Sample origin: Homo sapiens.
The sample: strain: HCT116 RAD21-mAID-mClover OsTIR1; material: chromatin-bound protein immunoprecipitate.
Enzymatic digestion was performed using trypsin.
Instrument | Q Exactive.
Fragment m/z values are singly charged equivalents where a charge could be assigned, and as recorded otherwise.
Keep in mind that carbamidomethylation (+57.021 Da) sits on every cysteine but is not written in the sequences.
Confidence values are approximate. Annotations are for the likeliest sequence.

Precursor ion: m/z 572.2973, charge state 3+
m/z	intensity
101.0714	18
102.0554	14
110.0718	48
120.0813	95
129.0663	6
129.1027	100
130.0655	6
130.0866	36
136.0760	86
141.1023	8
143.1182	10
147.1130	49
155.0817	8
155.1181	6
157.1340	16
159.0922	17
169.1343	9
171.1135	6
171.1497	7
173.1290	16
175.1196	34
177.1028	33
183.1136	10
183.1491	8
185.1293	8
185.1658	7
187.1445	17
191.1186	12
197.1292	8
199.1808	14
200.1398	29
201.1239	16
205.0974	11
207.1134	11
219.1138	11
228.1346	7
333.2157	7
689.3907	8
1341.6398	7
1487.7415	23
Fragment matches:
* 101.0714 = immonium Q
* 102.0554 = immonium E
* 110.0718 = immonium H
* 120.0813 = immonium F
* 129.1027 = y1-H2O
* 130.0866 = y1-NH3
* 147.1130 = y1
* 200.1398 = a2
* 228.1346 = b2
* 333.2157 = y3
* 689.3907 = y6
* 1341.6398 = y11-H2O
* 1487.7415 = y12
Likeliest peptide: NLKEFQEHLQDSVK
Est. probability: 90%
Other contenders: none in contention
PTMs: none; Molecular formula: C75H119N21O25; Monoisotopic mass: 1713.8686 Da; Explained intensity: 52%; Bonds covered: 4 of 13; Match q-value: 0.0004; Source protein: Kinesin-like protein KIF20B (KIF20B, Q96Q89); Location: 1200-1213; Taxon: Homo sapiens